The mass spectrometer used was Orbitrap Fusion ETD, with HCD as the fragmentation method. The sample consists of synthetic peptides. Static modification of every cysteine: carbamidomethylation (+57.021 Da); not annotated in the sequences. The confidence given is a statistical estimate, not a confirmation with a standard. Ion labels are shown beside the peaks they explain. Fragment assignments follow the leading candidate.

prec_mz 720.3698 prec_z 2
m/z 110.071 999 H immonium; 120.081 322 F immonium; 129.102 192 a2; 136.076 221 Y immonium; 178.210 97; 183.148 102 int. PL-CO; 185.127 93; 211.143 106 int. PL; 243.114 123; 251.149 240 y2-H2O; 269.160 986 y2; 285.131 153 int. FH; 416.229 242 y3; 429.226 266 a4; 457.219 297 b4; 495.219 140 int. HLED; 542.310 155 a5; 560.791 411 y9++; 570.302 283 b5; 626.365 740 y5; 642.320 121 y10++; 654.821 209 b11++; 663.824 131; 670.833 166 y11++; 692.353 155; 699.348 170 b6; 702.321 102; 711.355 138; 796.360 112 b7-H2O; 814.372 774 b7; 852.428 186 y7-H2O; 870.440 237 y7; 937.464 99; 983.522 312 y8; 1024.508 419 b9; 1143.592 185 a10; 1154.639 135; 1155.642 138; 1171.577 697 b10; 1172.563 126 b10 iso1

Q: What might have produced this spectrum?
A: VGYHLEDPLFHL
ID confidence: firm, 99%
Other candidates: none close

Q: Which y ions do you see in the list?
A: y2, y3, y5, y7, y8, y9, y10 and y11.

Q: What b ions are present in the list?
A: b4, b5, b6, b7, b9, b10 and b11.

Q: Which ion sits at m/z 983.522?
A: m/z 983.522: y8, the last 8 residues (LEDPLFHL), charge 1+.